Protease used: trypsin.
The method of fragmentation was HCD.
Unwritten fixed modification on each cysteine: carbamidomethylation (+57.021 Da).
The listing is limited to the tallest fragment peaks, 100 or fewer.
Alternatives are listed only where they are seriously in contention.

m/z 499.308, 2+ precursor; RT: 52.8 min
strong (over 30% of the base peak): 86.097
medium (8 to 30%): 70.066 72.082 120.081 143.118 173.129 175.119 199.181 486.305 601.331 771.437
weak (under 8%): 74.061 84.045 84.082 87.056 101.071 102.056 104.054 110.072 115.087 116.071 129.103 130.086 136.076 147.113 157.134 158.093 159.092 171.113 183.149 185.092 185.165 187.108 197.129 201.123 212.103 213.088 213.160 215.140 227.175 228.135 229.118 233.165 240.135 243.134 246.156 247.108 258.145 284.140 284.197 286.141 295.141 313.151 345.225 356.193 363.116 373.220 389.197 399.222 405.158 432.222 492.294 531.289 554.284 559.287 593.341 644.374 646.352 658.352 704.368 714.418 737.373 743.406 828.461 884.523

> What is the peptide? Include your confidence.
LLGIDIPTR, 0.99

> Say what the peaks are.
[(70.066, "P immonium"), (74.061, "T immonium"), (86.097, "L/I immonium"), (143.118, "int. LG-CO"), (158.093, "y1-NH3"), (171.113, "int. LG"), (175.119, "y1"), (199.181, "a2"), (201.123, "int. ID-CO"), (227.175, "b2"), (229.118, "int. ID"), (284.197, "b3"), (286.141, "int. GID"), (356.193, "y3-NH3"), (373.220, "y3"), (399.222, "int. LGID"), (486.305, "y4"), (601.331, "y5"), (714.418, "y6"), (771.437, "y7"), (884.523, "y8")]
Another precursor seems to contribute: CMALTTAVLVGEAR (3+), giving y2 246.156, b3 363.116, y4 432.222, y5 531.289, y6 644.374